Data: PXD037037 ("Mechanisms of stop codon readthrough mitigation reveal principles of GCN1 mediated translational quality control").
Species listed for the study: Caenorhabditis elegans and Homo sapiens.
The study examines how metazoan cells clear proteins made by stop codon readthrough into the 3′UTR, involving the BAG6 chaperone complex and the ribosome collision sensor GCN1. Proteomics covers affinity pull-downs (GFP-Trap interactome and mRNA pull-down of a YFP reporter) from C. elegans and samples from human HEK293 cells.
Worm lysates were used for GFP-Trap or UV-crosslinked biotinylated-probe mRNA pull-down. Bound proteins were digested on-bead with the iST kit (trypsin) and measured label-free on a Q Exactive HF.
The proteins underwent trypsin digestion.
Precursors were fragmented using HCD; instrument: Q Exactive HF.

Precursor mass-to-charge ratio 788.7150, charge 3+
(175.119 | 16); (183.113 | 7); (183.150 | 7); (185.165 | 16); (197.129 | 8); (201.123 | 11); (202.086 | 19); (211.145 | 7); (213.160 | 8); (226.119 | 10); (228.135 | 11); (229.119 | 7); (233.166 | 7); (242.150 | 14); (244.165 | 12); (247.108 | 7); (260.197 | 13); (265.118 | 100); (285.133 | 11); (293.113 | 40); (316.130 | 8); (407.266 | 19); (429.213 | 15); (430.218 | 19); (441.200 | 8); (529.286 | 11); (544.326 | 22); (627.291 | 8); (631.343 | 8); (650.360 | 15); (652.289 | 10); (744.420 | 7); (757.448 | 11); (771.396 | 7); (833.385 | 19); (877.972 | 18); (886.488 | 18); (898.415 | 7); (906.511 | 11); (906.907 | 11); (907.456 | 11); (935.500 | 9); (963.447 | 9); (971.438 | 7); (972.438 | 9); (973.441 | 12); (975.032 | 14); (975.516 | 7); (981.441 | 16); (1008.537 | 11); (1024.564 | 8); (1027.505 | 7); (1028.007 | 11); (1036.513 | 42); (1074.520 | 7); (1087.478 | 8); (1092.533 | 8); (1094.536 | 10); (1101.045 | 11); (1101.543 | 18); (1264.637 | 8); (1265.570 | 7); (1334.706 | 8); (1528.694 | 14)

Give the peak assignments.
260.20	y2
265.12	a2
293.11	b2
407.27	y3
544.33	y4
757.45	y6
877.97	y14^2
886.49	y7
935.50	y15^2
1027.51	y17-H2O^2
1028.01	y17-NH3^2
1036.51	y17^2
1092.53	y18-NH3^2
1101.05	y18^2
1101.54	y18^2 M+1

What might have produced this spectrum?
- YESDDLRWAENVENVHFLK, probability 99%